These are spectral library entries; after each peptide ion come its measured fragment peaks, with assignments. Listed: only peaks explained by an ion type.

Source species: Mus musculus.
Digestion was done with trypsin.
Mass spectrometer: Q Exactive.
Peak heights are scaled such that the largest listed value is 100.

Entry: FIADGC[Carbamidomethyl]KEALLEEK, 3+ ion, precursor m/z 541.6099
120.081 100 imm(F)
129.103 35 y1-18
130.087 13 y1-17
133.043 6 imm(C(cam))
147.113 21 y1
185.128 2 int IA
187.072 4 int AD
215.139 7 int LE-28
233.165 55 a2
243.133 4 int LE
258.146 16 y2-18
261.160 8 b2
276.156 11 y2
387.192 9 y3-18
405.199 6 y3
518.285 8 y4
588.802 13 y10^2+
631.366 4 y5
646.313 6 y11^2+
672.822 5 y12-18^2+
681.833 22 y12^2+
702.410 8 y6
738.371 4 y13^2+
831.441 7 y7
P(correct): 99%

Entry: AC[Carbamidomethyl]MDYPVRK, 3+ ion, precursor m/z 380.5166
84.081 13 imm(K-17)
88.040 4 imm(D)
104.053 37 imm(M)
112.087 4 imm(R-17)
129.103 11 y1-18
130.087 5 y1-17
133.043 18 imm(C(cam))
136.076 100 imm(Y)
147.113 9 y1
169.134 5 int PV-28
197.129 3 int PV
204.081 14 a2
219.080 7 int MD-28
232.075 27 b2
247.076 17 int MD
250.171 21 y4^2+
251.103 12 int DY-28
264.083 13 int C[Carbamidomethyl]M-28
279.098 3 int DY
286.186 4 y2-17
292.079 7 int C[Carbamidomethyl]M
303.214 8 y2
331.703 12 y5^2+
353.230 6 int PVR
402.282 15 y3
407.106 15 int C[Carbamidomethyl]MD
454.736 4 y7^2+
482.310 6 y4-17
499.336 68 y4
662.399 29 y5
777.426 22 y6
P(correct): 99%

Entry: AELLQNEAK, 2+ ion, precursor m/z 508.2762
84.045 14 imm(E-18)
84.082 21 imm(K-17)
86.097 100 imm(L/I)
101.072 12 imm(Q)
102.056 25 imm(E)
129.103 28 y1-18
130.087 8 y1-17
147.113 16 y1
173.093 54 a2
201.088 54 b2
218.150 10 y2
314.171 10 b3
315.131 2 int NEA
329.183 4 y3-18
347.192 3 y3
372.152 3 int QNE
461.237 11 y4
571.282 5 y5-18
572.272 12 y5-17
589.296 15 y5
702.379 17 y6
815.465 17 y7
P(correct): 99%